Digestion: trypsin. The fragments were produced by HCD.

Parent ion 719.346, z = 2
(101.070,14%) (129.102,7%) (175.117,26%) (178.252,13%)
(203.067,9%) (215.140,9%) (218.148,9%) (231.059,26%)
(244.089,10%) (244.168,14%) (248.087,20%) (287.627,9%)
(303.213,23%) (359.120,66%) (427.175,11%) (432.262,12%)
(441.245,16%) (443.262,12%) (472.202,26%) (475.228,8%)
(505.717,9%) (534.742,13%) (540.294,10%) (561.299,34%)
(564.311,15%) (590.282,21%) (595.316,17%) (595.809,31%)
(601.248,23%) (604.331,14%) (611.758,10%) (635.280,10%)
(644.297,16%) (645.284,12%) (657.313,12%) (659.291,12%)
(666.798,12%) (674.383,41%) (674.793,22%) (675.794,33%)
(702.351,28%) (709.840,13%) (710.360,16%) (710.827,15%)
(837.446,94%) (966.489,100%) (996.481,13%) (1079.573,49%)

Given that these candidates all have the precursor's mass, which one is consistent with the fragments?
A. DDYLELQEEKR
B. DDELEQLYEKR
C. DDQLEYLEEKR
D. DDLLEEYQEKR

C, peptide DDQLEYLEEKR.

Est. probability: 0.99
Assignments:
  175.117 y1 +R
  303.213 y2 +K
  432.262 y3 +E
  561.299 y4 +E
  674.383 y5 +L
  837.446 y6 +Y
  966.489 y7 +E
  1079.573 y8 +L
  540.294 y8²⁺
  231.059 b2 +DD
  359.120 b3 +Q
  472.202 b4 +L
  601.248 b5 +E
  595.316 y9-H2O²⁺
  595.809 y9-NH3²⁺
  203.067 a2
  710.827 parent-NH3²⁺
  101.070 immonium Q